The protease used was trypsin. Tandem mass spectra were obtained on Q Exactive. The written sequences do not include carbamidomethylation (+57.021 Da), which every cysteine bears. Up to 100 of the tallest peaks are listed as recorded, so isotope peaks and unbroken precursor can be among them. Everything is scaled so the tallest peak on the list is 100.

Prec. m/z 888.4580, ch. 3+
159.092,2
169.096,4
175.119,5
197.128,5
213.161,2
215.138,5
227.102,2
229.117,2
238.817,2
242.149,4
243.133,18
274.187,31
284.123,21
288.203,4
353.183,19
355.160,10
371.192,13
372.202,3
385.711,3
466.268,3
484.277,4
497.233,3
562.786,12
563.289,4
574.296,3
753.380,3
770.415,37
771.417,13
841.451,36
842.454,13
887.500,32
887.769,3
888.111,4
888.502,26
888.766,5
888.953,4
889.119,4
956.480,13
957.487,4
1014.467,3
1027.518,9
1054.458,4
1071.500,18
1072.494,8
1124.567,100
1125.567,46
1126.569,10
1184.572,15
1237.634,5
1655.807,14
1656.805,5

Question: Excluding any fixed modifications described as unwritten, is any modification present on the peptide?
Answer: No modifications to list.

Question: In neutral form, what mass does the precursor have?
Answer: 2662.352 Da; that is (m/z − 1.00728) times 3.

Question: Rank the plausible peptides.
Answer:
  ELQISEENAGLLELPADAPVGQDVR	very high

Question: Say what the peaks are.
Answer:
175.12,y1
274.19,y2
574.30,y5
770.42,y7
385.71,y7(2+)
841.45,y8
956.48,y9
1027.52,y10
1124.57,y11
562.79,y11(2+)
243.13,b2
371.19,b3
484.28,b4
1014.47,b9
1071.50,b10
1184.57,b11
753.38,y7-NH3
353.18,b3-H2O
466.27,b4-H2O
1054.46,b10-NH3
215.14,a2
169.10,int(PA)
197.13,int(PV)
242.15,int(LQ)
284.12,int(PAD)
355.16,int(PADA)
497.23,int(PVGQD)
563.29,y11(2+) 13C
771.42,y7 13C
842.45,y8 13C
957.49,y9 13C
1072.49,b10 13C
1125.57,y11 13C
1126.57,y11 13C2